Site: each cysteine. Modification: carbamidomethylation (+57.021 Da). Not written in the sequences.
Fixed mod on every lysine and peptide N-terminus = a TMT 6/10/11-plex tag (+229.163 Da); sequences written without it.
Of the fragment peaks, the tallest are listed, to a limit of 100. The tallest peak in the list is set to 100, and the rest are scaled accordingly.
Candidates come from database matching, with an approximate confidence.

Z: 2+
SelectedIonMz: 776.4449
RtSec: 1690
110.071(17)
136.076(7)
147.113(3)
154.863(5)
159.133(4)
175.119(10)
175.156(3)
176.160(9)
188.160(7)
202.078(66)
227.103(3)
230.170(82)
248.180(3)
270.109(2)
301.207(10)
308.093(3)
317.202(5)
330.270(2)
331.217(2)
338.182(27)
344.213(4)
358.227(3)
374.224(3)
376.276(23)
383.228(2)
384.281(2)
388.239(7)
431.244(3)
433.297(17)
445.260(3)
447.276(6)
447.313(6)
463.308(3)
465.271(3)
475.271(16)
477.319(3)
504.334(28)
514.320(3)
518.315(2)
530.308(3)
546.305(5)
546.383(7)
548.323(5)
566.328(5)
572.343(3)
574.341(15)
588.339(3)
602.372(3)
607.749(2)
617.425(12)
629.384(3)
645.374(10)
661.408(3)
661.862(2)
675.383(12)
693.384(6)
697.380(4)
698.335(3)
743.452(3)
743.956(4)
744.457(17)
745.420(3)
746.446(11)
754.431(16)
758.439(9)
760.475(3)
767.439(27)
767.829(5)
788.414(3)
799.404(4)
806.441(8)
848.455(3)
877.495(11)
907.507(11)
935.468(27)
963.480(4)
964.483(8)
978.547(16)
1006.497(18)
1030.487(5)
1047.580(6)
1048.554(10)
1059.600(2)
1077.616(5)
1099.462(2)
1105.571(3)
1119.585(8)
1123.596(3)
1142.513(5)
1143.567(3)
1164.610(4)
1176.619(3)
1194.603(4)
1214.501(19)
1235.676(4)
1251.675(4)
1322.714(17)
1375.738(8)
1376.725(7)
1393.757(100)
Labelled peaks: 447.31 = y(2), 504.33 = y(3), 877.50 = y(6), 978.55 = y(7), 1077.62 = y(8), 1235.68 = y(10), 317.20 = b(1), 374.22 = b(2), 475.27 = b(3), 574.34 = b(4), 675.38 = b(5), 935.47 = b(7), 1048.55 = b(8), 1105.57 = b(9), 1059.60 = y(8)-H2O, 530.31 = y(8)-H2O++, 788.41 = b(6)-H2O, 447.28 = a(3), 767.44 = precursor-H2O++, 230.17 = cleaved tag
Likeliest peptide: SGTVTMEIGKA (secure)
Modified residues: only the fixed ones
Molecular formula: C61[13C]8H120N14[15N]2O21S
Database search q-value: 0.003
Neutral mass: 1550.875 Da
Termini: one end was not made by the enzyme
Order not shown by the fragments: M6-E7, K10-A11

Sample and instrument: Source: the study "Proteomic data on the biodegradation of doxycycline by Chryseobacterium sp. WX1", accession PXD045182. The sample comes from Chryseobacterium sp. P567. Recorded for this sample: strain: WX1; material: cells; time: 24 h; medium: doxycycline degradation medium. Enzyme used for proteolysis: trypsin. Instrument: Orbitrap Exploris 480 (fragmentation by HCD).